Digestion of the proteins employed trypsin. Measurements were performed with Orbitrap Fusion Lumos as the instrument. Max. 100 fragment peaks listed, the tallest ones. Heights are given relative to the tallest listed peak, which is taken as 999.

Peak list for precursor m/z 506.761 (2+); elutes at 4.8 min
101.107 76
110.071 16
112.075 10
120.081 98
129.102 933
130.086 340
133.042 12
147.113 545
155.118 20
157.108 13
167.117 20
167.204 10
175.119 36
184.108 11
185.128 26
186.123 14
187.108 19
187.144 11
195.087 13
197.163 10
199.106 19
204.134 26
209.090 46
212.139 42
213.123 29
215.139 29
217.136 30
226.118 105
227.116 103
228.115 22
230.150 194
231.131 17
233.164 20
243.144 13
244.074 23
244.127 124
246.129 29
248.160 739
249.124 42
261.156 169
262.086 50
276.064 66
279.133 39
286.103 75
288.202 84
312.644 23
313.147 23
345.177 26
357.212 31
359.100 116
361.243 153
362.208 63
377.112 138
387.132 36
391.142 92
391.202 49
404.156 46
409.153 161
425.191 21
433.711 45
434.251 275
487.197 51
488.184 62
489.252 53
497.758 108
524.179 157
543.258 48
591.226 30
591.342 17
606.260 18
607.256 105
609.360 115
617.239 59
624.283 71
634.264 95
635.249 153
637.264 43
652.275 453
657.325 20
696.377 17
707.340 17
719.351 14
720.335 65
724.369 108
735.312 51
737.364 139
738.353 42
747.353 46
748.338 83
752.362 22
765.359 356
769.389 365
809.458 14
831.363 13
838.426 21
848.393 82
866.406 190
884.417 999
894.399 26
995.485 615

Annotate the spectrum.
m/z 147.11: y1
m/z 248.16: y2
m/z 361.24: y3
m/z 609.36: y5
m/z 769.39: y6
m/z 884.42: y7
m/z 244.13: b2
m/z 404.16: b3
m/z 652.28: b5
m/z 765.36: b6
m/z 866.41: b7
m/z 433.71: b7(2+)
m/z 129.10: y1-H2O
m/z 130.09: y1-NH3
m/z 230.15: y2-H2O
m/z 231.13: y2-NH3
m/z 752.36: y6-NH3
m/z 226.12: b2-H2O
m/z 387.13: b3-NH3
m/z 487.20: b4-H2O
m/z 488.18: b4-NH3
m/z 634.26: b5-H2O
m/z 635.25: b5-NH3
m/z 747.35: b6-H2O
m/z 748.34: b6-NH3
m/z 848.39: b7-H2O
m/z 425.19: b7-NH3(2+)
m/z 101.11: a1
m/z 624.28: a5
m/z 737.36: a6
m/z 497.76: precursor-H2O(2+)
m/z 187.14: int. IT-CO
m/z 215.14: int. IT
m/z 244.07: int. C(+57.02)T-H2O
m/z 249.12: int. TF
m/z 262.09: int. C(+57.02)T
m/z 276.06: int. DC(+57.02)
m/z 359.10: int. DC(+57.02)T-H2O
m/z 362.21: int. TFI
m/z 377.11: int. DC(+57.02)T
m/z 391.14: int. C(+57.02)TF-H2O
m/z 409.15: int. C(+57.02)TF
m/z 524.18: int. DC(+57.02)TF
m/z 120.08: immonium F
m/z 133.04: immonium C(cam)

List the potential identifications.
  KDC(+57.02)TFITK, secure, 99%